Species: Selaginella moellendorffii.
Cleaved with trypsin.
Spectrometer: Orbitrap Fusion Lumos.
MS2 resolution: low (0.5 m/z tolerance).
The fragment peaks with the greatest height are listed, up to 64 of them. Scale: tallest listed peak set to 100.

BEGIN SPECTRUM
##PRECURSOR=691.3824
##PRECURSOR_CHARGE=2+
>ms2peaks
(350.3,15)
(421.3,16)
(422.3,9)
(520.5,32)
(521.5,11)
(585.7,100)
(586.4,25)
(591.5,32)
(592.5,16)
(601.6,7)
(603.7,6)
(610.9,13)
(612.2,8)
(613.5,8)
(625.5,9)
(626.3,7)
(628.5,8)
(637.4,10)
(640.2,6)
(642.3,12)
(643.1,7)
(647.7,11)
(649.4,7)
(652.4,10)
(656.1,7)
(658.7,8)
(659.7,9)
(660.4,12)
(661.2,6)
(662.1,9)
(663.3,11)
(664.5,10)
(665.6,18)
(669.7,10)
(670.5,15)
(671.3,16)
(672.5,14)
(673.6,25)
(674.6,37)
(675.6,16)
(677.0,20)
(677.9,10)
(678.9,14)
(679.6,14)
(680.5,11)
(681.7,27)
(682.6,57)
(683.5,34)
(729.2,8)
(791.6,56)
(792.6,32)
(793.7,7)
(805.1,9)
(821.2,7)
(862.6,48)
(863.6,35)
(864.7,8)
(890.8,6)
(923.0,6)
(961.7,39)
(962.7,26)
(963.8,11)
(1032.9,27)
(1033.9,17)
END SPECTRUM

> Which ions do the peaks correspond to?
791.6 (y6+); 862.6 (y7+ +A); 961.7 (y8+ +V); 1032.9 (y9+ +A); 585.7 (y10++ +H); 350.3 (b3+ +VIH); 421.3 (b4+ +A); 520.5 (b5+ +V); 591.5 (b6+ +A); 670.5 (b7-H2O+); 682.6 (parent-H2O++); 521.5 (b5+ 13C); 592.5 (b6+ 13C); 792.6 (y6+ 13C); 962.7 (y8+ 13C); 1033.9 (y9+ 13C)

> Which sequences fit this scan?
VIHAVAPVYQER (secure)

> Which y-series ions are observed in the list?
y6, y7, y8, y9 and y10.

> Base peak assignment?
m/z 585.7 is due to y10++, that is, the last 10 residues (HAVAPVYQER), charge 2+.

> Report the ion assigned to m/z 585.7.
The peak at m/z 585.7 comes from y10++, that is, the last 10 residues (HAVAPVYQER), charge 2+.

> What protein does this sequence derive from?
Macro domain-containing protein (SELMODRAFT_113024, D8SBP6), residues 127 to 138.